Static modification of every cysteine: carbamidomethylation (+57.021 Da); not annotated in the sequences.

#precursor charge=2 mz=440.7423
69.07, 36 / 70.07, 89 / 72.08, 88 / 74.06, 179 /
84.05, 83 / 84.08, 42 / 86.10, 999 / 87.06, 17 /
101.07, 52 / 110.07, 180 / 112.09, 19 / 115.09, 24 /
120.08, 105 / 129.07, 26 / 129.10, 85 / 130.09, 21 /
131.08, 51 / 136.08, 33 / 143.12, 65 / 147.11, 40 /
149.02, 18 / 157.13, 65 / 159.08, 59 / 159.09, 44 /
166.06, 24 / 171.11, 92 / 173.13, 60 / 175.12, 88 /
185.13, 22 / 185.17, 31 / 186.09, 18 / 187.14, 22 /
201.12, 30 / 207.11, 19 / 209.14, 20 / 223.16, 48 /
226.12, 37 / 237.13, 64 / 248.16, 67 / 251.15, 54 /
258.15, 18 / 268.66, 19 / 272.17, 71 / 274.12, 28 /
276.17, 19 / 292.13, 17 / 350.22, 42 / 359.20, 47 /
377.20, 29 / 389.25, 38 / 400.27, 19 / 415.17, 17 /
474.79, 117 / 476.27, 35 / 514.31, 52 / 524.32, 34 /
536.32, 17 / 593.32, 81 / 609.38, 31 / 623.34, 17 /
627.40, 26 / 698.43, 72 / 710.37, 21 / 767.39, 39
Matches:
* IGSFVETK (confidence 99%)
Mods: none
Elemental formula: C40H65N9O13
Calculated mass: 879.4702 Da
Precursor mass error: -0.2 ppm
Explained intensity: 51%
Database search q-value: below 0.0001
Source protein: Bifunctional protein GlmU (glmU, Q0RCC2)
Residues the ladder does not order: none
Fragment annotation:
69.07, 36 "unknown" / 70.07, 89 "unknown" / 72.08, 88 "Imm-V" / 74.06, 179 "Imm-T" /
84.05, 83 "Imm-E-H2O" / 84.08, 42 "Imm-K-NH3" / 86.10, 999 "Imm-L/I" / 87.06, 17 "unknown" /
101.07, 52 "unknown" / 110.07, 180 "unknown" / 112.09, 19 "unknown" / 115.09, 24 "unknown" /
120.08, 105 "Imm-F" / 129.07, 26 "unknown" / 129.10, 85 "y1-H2O" / 130.09, 21 "y1-NH3" /
131.08, 51 "unknown" / 136.08, 33 "unknown" / 143.12, 65 "a2" / 147.11, 40 "y1" /
149.02, 18 "unknown" / 157.13, 65 "unknown" / 159.08, 59 "unknown" / 159.09, 44 "unknown" /
166.06, 24 "unknown" / 171.11, 92 "b2" / 173.13, 60 "unknown" / 175.12, 88 "unknown" /
185.13, 22 "unknown" / 185.17, 31 "unknown" / 186.09, 18 "unknown" / 187.14, 22 "unknown" /
201.12, 30 "unknown" / 207.11, 19 "unknown" / 209.14, 20 "unknown" / 223.16, 48 "unknown" /
226.12, 37 "unknown" / 237.13, 64 "unknown" / 248.16, 67 "y2" / 251.15, 54 "unknown" /
258.15, 18 "b3" / 268.66, 19 "unknown" / 272.17, 71 "unknown" / 274.12, 28 "GSF-H2O internal" /
276.17, 19 "unknown" / 292.13, 17 "GSF internal" / 350.22, 42 "unknown" / 359.20, 47 "unknown" /
377.20, 29 "y3" / 389.25, 38 "unknown" / 400.27, 19 "unknown" / 415.17, 17 "unknown" /
474.79, 117 "unknown" / 476.27, 35 "y4" / 514.31, 52 "unknown" / 524.32, 34 "unknown" /
536.32, 17 "unknown" / 593.32, 81 "unknown" / 609.38, 31 "unknown" / 623.34, 17 "y5" /
627.40, 26 "unknown" / 698.43, 72 "unknown" / 710.37, 21 "y6" / 767.39, 39 "y7"
Apparently also in the isolation window: TGLVHLALNKPR [z=3] - b2 159.08, y1 175.12, y2 272.17, y3 400.27, y4 514.31, y5 627.40, y6 698.43

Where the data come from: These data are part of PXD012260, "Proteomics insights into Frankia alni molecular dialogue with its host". Derived from Frankia alni ACN14a. Sample details: strain: ACN14a. Digestion of the proteins employed trypsin. Mass spectrometer: Q Exactive.